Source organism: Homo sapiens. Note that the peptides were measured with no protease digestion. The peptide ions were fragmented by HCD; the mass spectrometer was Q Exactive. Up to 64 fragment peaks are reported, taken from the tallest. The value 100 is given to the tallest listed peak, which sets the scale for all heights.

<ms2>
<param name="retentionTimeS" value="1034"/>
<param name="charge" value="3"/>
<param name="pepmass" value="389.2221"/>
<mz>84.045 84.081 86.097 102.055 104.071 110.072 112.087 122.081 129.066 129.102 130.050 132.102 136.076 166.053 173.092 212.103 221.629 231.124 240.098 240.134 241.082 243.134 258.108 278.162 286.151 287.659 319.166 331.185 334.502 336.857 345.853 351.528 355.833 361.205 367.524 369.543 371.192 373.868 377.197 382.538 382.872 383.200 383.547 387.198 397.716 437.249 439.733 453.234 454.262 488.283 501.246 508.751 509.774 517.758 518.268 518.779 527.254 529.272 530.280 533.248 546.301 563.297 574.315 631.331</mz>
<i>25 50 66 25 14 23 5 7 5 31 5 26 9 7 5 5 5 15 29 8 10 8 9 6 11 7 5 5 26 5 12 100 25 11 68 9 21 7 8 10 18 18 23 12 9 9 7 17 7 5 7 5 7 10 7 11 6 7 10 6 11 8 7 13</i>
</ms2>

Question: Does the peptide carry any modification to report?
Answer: No, nothing to report.

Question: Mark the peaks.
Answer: 132.10 is y1 +L, 488.28 is y4 +AER, 286.15 is b2 +RE, 221.63 is b3^2 +R, 439.73 is b7^2, 383.55 is p-NH3^3, 84.05 is imm E-H2O, 86.10 is imm L/I, 102.06 is imm E, 110.07 is imm H, 112.09 is imm R-NH3

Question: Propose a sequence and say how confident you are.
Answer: RERHVAERL
How sure: very strong, 98%

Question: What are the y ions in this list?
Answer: y1 and y4.

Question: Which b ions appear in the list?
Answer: b2, b3 and b7.

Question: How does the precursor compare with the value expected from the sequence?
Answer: Since the calculated m/z is 389.2231, the error works out to -2.7 ppm.